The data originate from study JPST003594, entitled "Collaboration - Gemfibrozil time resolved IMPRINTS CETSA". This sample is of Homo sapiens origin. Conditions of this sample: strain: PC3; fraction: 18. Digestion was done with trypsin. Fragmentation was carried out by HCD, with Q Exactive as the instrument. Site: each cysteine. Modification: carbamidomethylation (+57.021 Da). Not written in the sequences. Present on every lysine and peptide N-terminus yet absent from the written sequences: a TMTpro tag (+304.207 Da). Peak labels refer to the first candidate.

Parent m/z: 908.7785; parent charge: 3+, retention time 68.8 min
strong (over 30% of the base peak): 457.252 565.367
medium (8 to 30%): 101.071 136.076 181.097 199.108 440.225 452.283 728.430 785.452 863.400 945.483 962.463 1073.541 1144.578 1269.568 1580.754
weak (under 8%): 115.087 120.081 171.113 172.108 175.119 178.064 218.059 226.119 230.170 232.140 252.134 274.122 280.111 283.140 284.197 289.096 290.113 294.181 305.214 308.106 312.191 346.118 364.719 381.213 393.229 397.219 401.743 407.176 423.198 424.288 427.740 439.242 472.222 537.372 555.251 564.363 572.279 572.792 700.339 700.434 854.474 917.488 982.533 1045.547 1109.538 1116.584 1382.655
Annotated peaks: 175.119 -> y1 +R; 232.140 -> y2 +G; 457.252 -> y4 +PQ; 572.279 -> y5 +D; 700.339 -> y6 +Q; 863.400 -> y7 +Y; 962.463 -> y8 +V; 1109.538 -> y9 +F; 1269.568 -> y10 +C; 1382.655 -> y11 +I; 1580.754 -> y13 +PT; 452.283 -> b1 +F; 565.367 -> b2 +L; 728.430 -> b3 +Y; 785.452 -> b4 +G; 945.483 -> b5 +C; 1073.541 -> b6 +Q; 1144.578 -> b7 +A; 439.242 -> y4-H2O; 440.225 -> y4-NH3; 555.251 -> y5-NH3; 423.198 -> y7-H2O 2+; 424.288 -> a1; 537.372 -> a2; 700.434 -> a3; 917.488 -> a5; 1045.547 -> a6; 1116.584 -> a7; 171.113 -> internal PT-CO; 181.097 -> internal PT-H2O; 199.108 -> internal PT; 218.059 -> internal GC; 226.119 -> internal PQ; 274.122 -> internal IC; 280.111 -> internal CF-CO; 283.140 -> internal PQG; 289.096 -> internal CQ; 294.181 -> internal PTI-H2O; 308.106 -> internal CF; 312.191 -> internal PTI; 346.118 -> internal GCQ; 407.176 -> internal CFV; 472.222 -> internal PTIC; 101.071 -> Imm-Q; 120.081 -> Imm-F; 136.076 -> Imm-Y; 305.214 -> intact tag
Possible identities:
1. FLYGCQAPTICFVYQDPQGR	99%
Formula: C117[13C]7H183N29[15N]2O34S2 | Mass error: -0.9 ppm | Matched intensity: 90% | Bonds covered: 17 of 19 | Species: Homo sapiens | Neutral mass: 2723.314 Da | Stretches of unproven order: P8-T9, P17-Q18